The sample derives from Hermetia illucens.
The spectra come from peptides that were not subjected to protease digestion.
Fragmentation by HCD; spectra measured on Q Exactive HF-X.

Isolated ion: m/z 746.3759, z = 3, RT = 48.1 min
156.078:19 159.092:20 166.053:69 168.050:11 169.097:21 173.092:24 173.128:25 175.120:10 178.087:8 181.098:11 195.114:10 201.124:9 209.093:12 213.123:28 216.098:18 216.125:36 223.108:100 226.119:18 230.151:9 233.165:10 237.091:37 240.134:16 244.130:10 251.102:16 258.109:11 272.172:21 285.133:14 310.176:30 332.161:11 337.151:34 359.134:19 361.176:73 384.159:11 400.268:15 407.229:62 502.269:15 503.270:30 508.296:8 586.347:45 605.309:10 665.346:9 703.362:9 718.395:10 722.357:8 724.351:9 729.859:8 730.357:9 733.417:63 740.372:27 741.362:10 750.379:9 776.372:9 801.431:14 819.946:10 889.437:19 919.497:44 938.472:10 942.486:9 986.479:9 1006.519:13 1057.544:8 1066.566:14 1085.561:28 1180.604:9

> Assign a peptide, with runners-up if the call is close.
* EPQEDKTKTNFWFWKPR | almost certain

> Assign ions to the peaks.
159.092 imm W; 175.120 y1+; 209.093 b2-H2O+; 272.172 y2+; 337.151 b3-H2O+; 400.268 y3+; 586.347 y4+; 703.362 y16+++; 733.417 y5+; 740.372 prec-H2O+++; 819.946 y12++; 919.497 y6+; 1066.566 y7+; 1180.604 y8+